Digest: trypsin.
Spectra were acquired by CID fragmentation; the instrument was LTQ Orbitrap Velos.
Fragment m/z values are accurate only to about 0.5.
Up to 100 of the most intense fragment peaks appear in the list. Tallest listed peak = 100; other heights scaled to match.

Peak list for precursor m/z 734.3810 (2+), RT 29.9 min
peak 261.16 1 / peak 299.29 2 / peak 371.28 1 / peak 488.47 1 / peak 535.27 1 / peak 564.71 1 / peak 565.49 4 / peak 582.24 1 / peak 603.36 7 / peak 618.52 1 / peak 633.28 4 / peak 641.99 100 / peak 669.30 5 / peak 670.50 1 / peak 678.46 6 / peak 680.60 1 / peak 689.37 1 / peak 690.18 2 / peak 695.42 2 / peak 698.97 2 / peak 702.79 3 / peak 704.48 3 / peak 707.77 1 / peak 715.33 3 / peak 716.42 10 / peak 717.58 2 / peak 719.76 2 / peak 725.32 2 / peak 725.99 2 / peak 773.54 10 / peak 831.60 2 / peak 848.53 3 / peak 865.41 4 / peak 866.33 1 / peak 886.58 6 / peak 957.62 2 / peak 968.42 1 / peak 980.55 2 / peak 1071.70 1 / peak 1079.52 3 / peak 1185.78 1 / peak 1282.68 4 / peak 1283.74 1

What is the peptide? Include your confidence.
ANPGGNALGIDVQNK
Estimated confidence: very high
Other possibilities: none in contention

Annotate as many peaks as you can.
- y5, 603.36
- y6, 716.42
- y7, 773.54
- y8, 886.58
- y9, 957.62
- y13, 1282.68
- y13(2+), 641.99
- b8, 695.42
- b10, 865.41
- b11, 980.55
- b12, 1079.52
- b8-17, 678.46
- b10-17, 848.53
- precursor-18(2+), 725.32
- y6 iso1, 717.58
- b10 iso1, 866.33
- y13 iso1, 1283.74

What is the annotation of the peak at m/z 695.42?
It is b8 at m/z 695.42: the first 8 residues (ANPGGNAL), charge 1+.